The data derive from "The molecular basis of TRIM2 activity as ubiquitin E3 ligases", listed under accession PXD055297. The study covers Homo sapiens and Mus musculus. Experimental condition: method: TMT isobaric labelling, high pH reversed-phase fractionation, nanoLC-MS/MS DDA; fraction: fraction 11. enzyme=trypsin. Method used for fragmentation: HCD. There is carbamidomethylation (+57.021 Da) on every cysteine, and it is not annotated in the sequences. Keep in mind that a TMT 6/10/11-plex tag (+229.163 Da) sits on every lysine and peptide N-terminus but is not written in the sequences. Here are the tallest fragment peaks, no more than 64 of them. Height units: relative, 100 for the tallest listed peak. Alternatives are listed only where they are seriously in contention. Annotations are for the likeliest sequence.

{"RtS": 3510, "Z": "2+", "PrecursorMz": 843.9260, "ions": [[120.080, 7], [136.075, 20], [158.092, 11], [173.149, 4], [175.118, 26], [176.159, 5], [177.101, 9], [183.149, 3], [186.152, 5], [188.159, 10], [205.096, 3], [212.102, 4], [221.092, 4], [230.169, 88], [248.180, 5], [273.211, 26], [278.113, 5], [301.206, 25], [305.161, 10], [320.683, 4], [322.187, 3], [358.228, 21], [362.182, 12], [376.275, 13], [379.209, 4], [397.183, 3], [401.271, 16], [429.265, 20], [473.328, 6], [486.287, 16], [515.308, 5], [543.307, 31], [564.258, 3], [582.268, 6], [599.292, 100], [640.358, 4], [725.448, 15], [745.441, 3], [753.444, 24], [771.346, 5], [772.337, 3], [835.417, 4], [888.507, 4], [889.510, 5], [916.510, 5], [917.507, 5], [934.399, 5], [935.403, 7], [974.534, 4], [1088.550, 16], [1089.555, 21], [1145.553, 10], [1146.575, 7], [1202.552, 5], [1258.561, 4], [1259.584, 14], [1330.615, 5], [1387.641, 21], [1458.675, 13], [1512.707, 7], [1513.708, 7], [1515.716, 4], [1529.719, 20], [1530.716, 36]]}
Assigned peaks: {"immonium F": 120.080, "immonium Y": 136.075, "y(1)-NH3": 158.092, "y(1)": 175.118, "GF-CO internal": 177.101, "GF internal": 205.096, "GGP internal": 212.102, "YG internal": 221.092, "intact tag": 230.169, "a(1)": 273.211, "GYG internal": 278.113, "b(1)": 301.206, "y(2)-NH3": 305.161, "y(2)": 322.187, "b(2)": 358.228, "y(3)-NH3": 362.182, "y(3)": 379.209, "a(3)": 401.271, "b(3)": 429.265, "b(4)": 486.287, "b(5)": 543.307, "y(10)-NH3++": 564.258, "y(5)-NH3": 582.268, "y(5)": 599.292, "b(6)": 640.358, "a(7)": 725.448, "b(7)": 753.444, "y(7)": 771.346, "precursor-NH3++": 835.417, "a(8)": 888.507, "a(8) isotope": 889.510, "b(8)": 916.510, "b(8) isotope": 917.507, "y(8)": 934.399, "b(10)": 1088.550, "b(10) isotope": 1089.555}
Candidate sequences:
1) AGAGGPLYGDGYGFR, confident
Intensity explained: 71%; Backbone bonds with an ion: 12 of 14; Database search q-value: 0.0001; Taxon: Mus musculus; Residues whose order the peaks leave open: G9-D10, G11-Y12